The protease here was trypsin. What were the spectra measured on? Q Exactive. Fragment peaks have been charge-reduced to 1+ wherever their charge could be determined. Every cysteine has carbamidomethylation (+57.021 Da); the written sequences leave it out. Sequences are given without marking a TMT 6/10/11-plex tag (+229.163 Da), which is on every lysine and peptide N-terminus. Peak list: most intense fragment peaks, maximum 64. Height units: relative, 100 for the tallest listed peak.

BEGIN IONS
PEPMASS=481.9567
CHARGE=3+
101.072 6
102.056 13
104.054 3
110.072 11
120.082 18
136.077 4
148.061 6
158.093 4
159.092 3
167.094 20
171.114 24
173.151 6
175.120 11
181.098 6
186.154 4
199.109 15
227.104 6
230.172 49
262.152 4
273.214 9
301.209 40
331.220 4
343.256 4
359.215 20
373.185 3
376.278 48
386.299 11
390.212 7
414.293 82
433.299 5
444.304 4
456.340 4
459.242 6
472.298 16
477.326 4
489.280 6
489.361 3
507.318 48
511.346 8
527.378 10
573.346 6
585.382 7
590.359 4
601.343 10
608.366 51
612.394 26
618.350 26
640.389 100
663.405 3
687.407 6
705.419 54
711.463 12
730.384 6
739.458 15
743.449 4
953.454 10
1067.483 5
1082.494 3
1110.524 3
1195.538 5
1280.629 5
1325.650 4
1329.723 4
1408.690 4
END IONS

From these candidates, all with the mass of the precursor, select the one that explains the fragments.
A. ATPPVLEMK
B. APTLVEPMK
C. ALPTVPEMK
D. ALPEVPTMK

The answer is D.

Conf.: high
Fragment ions: 102.056: imm. E, 104.054: imm. M, 171.114: internal-PT-CO, 181.098: internal-PT-H2O, 199.109: internal-PT, 227.104: internal-PE, 230.172: cleaved tag, 273.214: a1, 301.209: b1, 376.278: y1, 386.299: a2, 414.293: b2, 507.318: y2, 511.346: b3, 590.359: y3-H2O, 608.366: y3, 612.394: a4, 640.389: b4, 687.407: y4-H2O, 705.419: y4, 711.463: a5, 739.458: b5